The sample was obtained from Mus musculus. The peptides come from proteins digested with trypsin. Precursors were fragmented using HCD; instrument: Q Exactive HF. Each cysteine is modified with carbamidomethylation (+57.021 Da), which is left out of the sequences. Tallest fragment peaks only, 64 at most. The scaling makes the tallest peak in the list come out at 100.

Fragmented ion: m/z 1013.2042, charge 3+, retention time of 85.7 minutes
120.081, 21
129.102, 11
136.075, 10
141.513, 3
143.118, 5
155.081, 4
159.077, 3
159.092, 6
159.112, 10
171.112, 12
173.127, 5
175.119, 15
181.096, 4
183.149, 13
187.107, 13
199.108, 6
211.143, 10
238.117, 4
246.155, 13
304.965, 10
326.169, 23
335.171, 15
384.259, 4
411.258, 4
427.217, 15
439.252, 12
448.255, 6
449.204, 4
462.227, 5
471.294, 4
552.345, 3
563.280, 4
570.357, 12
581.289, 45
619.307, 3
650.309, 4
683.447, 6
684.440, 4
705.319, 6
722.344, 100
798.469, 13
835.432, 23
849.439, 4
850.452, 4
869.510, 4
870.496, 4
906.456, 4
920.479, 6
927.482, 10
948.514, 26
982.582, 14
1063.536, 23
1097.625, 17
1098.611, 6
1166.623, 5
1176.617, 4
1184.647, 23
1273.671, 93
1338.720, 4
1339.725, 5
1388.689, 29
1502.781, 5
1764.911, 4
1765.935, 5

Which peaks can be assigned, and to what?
[(136.075, "imm. Y"), (155.081, "int PG"), (159.077, "int AS"), (159.112, "int SV-CO"), (171.112, "int PT-CO"), (175.119, "y1"), (181.096, "int PT-H2O"), (183.149, "int PL-CO"), (187.107, "int SV"), (199.108, "int PT"), (211.143, "int PL"), (246.155, "y2"), (326.169, "int LDP"), (384.259, "b4"), (427.217, "int PTLD"), (439.252, "int LDPL"), (462.227, "y4"), (471.294, "b5"), (552.345, "b6-H2O"), (570.357, "b6"), (581.289, "int PGPTLD"), (683.447, "b7"), (705.319, "y6-NH3"), (722.344, "y6"), (798.469, "b8"), (835.432, "y7"), (850.452, "y15(2+)"), (869.510, "b9"), (927.482, "y17(2+)"), (948.514, "y8"), (982.582, "b10"), (1063.536, "y9"), (1097.625, "b11"), (1166.623, "b12-H2O"), (1176.617, "y10"), (1184.647, "b12"), (1273.671, "y11"), (1338.720, "b14"), (1339.725, "b14 M+1"), (1388.689, "y12"), (1764.911, "b18")]

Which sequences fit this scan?
KLAASVLDALDSPGPTLDPLDLLPYSEAR
Match confidence: very strong, 99%

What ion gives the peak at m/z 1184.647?
The peak at m/z 1184.647 is the ion b12, which here means the first 12 residues (KLAASVLDALDS), charge 1+.

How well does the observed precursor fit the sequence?
Error -3.7 ppm vs. calculated m/z 1013.2079.

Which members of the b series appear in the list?
b4, b5, b6, b7, b8, b9, b10, b11, b12, b14 and b18.